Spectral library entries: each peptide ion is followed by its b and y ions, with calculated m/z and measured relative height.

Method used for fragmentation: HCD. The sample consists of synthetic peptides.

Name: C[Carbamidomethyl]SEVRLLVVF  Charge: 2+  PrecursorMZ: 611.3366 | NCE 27
peak 166.086 / 270 y1
peak 248.070 / 31 b2
peak 265.155 / 351 y2
peak 316.645 / 5 b5++
peak 364.223 / 16 y3
peak 373.187 / 85 b6++
peak 377.113 / 28 b3
peak 429.729 / 345 b7++
peak 476.181 / 4 b4
peak 479.263 / 426 b8++
peak 528.797 / 64 b9++
peak 632.282 / 32 b5
peak 745.366 / 70 b6
peak 746.492 / 28 y6
peak 845.561 / 30 y7
peak 858.450 / 349 b7
peak 957.519 / 999 b8
peak 974.603 / 57 y8
peak 1056.587 / 276 b9
peak 1061.635 / 20 y9

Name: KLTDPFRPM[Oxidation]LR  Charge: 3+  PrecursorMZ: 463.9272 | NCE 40
peak 175.119 / 477 y1
peak 242.186 / 70 b2
peak 266.649 / 24 y4++
peak 288.203 / 94 y2
peak 458.261 / 232 b4
peak 466.760 / 999 y7++
peak 532.291 / 127 y4
peak 574.798 / 167 y9++
peak 631.340 / 134 y10++

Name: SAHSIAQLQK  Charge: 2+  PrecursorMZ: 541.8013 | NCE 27
peak 147.113 / 90 y1
peak 159.076 / 21 b2
peak 275.171 / 65 y2
peak 296.135 / 235 b3
peak 348.177 / 19 b7++
peak 383.167 / 101 b4
peak 388.255 / 56 y3
peak 404.719 / 30 b8++
peak 462.767 / 999 y8++
peak 468.749 / 9 b9++
peak 496.251 / 51 b5
peak 498.285 / 73 y9++
peak 516.314 / 42 y4
peak 567.289 / 56 b6
peak 587.351 / 156 y5
peak 695.347 / 96 b7
peak 700.435 / 119 y6
peak 787.467 / 375 y7
peak 808.431 / 77 b8
peak 924.526 / 35 y8
peak 936.490 / 52 b9

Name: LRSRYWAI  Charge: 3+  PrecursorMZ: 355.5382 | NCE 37
peak 132.102 / 412 y1
peak 257.166 / 999 b4++
peak 270.192 / 85 b2
peak 338.698 / 127 b5++
peak 862.468 / 88 b6

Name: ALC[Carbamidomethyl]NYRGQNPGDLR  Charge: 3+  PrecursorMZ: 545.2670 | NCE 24
peak 185.128 / 121 b2
peak 279.156 / 92 y5++
peak 288.203 / 51 y2
peak 336.177 / 15 y6++
peak 345.159 / 46 b3
peak 403.230 / 6 y3
peak 460.251 / 28 y4
peak 482.227 / 22 b8++
peak 506.768 / 31 y9++
peak 539.248 / 53 b9++
peak 557.304 / 163 y5
peak 588.299 / 80 y10++
peak 645.321 / 275 y11++
peak 671.347 / 46 y6
peak 673.799 / 5 b12++
peak 725.336 / 999 y12++
peak 730.341 / 5 b13++
peak 781.878 / 23 y13++
peak 856.427 / 7 y8
peak 963.447 / 20 b8
peak 1077.489 / 27 b9

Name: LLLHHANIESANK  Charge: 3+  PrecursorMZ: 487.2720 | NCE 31
peak 131.081 / 11 y2++
peak 147.113 / 212 y1
peak 227.175 / 523 b2
peak 261.156 / 328 y2
peak 307.692 / 50 b5++
peak 331.179 / 21 y6++
peak 332.193 / 120 y3
peak 343.211 / 25 b6++
peak 388.201 / 227 y7++
peak 400.232 / 480 b7++
peak 419.225 / 526 y4
peak 456.774 / 133 b8++
peak 477.318 / 52 b4
peak 492.249 / 750 y9++
peak 521.296 / 111 b9++
peak 548.267 / 470 y5
peak 560.778 / 999 y10++
peak 564.812 / 74 b10++
peak 614.377 / 112 b5
peak 617.320 / 913 y11++
peak 661.352 / 196 y6
peak 673.862 / 694 y12++
peak 685.414 / 69 b6
peak 775.394 / 255 y7
peak 799.457 / 257 b7
peak 846.432 / 441 y8
peak 912.541 / 43 b8
peak 983.490 / 877 y9
peak 1120.549 / 20 y10
peak 1128.616 / 18 b10

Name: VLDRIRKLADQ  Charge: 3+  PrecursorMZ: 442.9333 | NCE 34
peak 147.076 / 221 y1
peak 213.160 / 42 b2
peak 262.103 / 46 y2
peak 328.187 / 12 b3
peak 377.240 / 44 b6++
peak 422.256 / 61 y7++
peak 441.288 / 122 b7++
peak 497.830 / 106 b8++
peak 500.307 / 35 y8++
peak 533.348 / 271 b9++
peak 557.820 / 51 y9++
peak 590.862 / 999 b10++
peak 614.362 / 113 y10++
peak 753.473 / 21 b6

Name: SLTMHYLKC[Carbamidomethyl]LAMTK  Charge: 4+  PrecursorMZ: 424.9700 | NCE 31
peak 147.113 / 897 y1
peak 201.123 / 999 b2
peak 248.160 / 684 y2
peak 379.201 / 238 y3
peak 422.223 / 352 y10+++
peak 426.228 / 79 y7++
peak 465.903 / 88 y11+++
peak 499.586 / 332 y12+++
peak 563.322 / 386 y5
peak 564.301 / 308 y9++
peak 632.831 / 824 y10++
peak 698.351 / 206 y11++
peak 723.353 / 639 y6
peak 851.448 / 239 y7
peak 964.532 / 208 y8
peak 1127.595 / 85 y9

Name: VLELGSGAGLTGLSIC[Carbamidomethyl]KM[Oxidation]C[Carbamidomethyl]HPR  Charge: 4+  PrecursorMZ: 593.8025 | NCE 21
peak 213.160 / 999 b2
peak 342.202 / 532 b3
peak 455.286 / 156 b4
peak 492.569 / 106 y12+++
peak 591.957 / 235 y16+++
peak 599.340 / 154 b6
peak 602.773 / 157 y9++
peak 620.967 / 196 y17+++
peak 639.975 / 865 y18+++
peak 677.669 / 944 y19+++
peak 687.826 / 367 y11++
peak 720.683 / 835 y20+++
peak 727.398 / 145 b8
peak 738.349 / 435 y12++
peak 758.378 / 151 y21+++
peak 784.420 / 250 b9
peak 823.402 / 442 y14++
peak 959.458 / 282 y18++

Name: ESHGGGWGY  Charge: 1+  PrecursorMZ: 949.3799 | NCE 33
peak 239.103 / 48 y2
peak 354.141 / 750 b3
peak 411.162 / 485 b4
peak 425.182 / 64 y3
peak 468.184 / 395 b5
peak 525.205 / 854 b6
peak 596.246 / 158 y6
peak 711.284 / 585 b7
peak 733.305 / 999 y7
peak 768.306 / 481 b8
peak 820.337 / 192 y8